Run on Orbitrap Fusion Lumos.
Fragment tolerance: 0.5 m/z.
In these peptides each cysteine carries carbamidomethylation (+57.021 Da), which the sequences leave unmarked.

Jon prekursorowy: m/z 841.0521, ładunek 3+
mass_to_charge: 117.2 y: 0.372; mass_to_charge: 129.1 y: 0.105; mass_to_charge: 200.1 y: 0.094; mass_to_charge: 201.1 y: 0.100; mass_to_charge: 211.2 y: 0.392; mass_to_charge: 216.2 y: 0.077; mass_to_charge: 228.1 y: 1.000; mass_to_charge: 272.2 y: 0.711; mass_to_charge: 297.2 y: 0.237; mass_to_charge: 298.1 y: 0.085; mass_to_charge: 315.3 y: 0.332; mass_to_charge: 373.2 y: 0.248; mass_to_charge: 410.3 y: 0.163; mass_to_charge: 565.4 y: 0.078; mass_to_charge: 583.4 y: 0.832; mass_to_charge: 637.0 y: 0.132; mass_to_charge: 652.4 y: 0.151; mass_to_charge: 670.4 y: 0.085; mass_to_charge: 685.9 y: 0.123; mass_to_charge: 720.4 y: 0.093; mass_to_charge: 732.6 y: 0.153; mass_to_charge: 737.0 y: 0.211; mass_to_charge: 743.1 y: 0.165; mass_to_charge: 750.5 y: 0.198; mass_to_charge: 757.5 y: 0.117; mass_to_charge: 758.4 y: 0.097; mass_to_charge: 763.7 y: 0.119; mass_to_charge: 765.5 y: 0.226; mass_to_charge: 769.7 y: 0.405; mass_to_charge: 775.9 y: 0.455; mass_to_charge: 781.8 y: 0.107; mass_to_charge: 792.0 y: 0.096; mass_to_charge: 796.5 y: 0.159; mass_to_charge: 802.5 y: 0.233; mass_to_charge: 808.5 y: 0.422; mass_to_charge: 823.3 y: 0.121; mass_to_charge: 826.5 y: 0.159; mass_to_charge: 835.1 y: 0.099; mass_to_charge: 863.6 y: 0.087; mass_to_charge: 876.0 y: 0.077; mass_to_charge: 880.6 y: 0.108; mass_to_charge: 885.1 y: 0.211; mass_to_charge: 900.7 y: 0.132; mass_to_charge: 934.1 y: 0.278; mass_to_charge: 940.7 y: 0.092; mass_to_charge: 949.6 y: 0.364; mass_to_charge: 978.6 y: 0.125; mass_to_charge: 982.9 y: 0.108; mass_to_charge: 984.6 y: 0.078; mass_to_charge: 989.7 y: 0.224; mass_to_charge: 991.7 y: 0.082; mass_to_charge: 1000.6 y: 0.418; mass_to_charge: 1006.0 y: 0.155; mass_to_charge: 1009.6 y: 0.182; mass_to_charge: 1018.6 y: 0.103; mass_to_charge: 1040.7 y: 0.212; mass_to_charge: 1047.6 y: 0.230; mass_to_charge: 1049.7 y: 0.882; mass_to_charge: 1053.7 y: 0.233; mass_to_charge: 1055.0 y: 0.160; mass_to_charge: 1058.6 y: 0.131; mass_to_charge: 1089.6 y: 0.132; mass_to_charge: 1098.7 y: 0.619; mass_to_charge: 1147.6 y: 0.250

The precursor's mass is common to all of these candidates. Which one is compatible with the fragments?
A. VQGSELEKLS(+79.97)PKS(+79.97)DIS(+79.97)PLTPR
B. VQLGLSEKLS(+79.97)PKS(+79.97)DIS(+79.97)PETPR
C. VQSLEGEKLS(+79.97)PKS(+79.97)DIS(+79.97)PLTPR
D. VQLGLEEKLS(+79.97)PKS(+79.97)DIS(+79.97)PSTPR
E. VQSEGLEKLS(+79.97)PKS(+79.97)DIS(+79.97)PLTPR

Answer: C (VQSLEGEKLS(+79.97)PKS(+79.97)DIS(+79.97)PLTPR).

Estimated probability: 0.98
Identified fragments: 228.1 -> b2, 583.4 -> y5, 272.2 -> y2, 1098.7 -> y19-H3PO4 2+, 808.5 -> precursor-H3PO4 3+, 769.7 -> y12 2+, 211.2 -> b2-NH3, 315.3 -> b3, 934.1 -> y16-H3PO4 2+, 1147.6 -> y19 2+, 373.2 -> y3, 297.2 -> b3-H2O, 1047.6 -> y17 2+, 765.5 -> y7-H3PO4, 750.5 -> y6, 1009.6 -> b17-H2O 2+, 410.3 -> b4-H2O, 1055.0 -> y18-H3PO4 2+, 652.4 -> y6-H3PO4, 637.0 -> y11-H3PO4 2+ or y15 3+, 978.6 -> y8, 685.9 -> y11 2+, 982.9 -> y16 2+, 1018.6 -> b17 2+, 835.1 -> precursor-H2O 3+, 200.1 -> a2, 720.4 -> y12-H3PO4 2+, 863.6 -> y7, 565.4 -> y5-H2O, 984.6 -> b9